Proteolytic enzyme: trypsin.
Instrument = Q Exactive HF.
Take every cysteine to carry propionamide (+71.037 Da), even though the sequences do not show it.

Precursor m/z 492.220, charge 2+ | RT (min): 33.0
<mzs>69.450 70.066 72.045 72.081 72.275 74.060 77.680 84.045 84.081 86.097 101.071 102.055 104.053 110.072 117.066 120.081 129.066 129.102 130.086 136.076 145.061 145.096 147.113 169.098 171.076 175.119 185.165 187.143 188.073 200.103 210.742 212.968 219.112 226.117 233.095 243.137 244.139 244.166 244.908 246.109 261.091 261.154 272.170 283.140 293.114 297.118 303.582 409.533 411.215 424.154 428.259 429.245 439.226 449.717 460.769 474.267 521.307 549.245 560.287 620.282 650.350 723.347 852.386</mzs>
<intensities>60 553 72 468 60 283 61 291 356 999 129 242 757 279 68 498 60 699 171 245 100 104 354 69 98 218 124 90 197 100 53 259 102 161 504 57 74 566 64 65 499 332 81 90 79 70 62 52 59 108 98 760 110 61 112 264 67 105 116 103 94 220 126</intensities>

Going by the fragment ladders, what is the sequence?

In neutral form, the 2+ precursor at m/z 492.220 has a mass of 982.425 Da.

We read the y series from the C-terminus, starting from water plus a proton (19.018):
y1 147.113: +128.095 = K
y2 261.154: +114.041 = N
y4 429.245: +168.091 = a gap (could be A + P, in either order)
y5 560.287: +131.042 = M
y6 723.347: +163.060 = Y
y7 852.386: +129.039 = E
What is left from the last y ion to MH+: 131.05 = M

Beginning at a proton (1.007), read the b ions from the N-terminus:
b2 261.091: +260.084 = a gap (could be E + M, in either order)
b3 424.154: +163.063 = Y

These steps get as far as MEYM{168.091}NK, leaving the gaps open.

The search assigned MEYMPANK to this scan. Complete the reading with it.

The gap of 168.091 is PA, calculated 168.090.
Total: 982.425 Da calculated, 982.425 Da from the precursor.

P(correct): 99%
Ions assigned:
147.113 y1
261.154 y2
429.245 y4
560.287 y5
723.347 y6
852.386 y7
261.091 b2
424.154 b3
129.102 y1-18
130.086 y1-17
233.095 a2
283.140 int. PAN
70.066 imm. P
84.045 imm. E-18
84.081 imm. K-17
102.055 imm. E
104.053 imm. M
136.076 imm. Y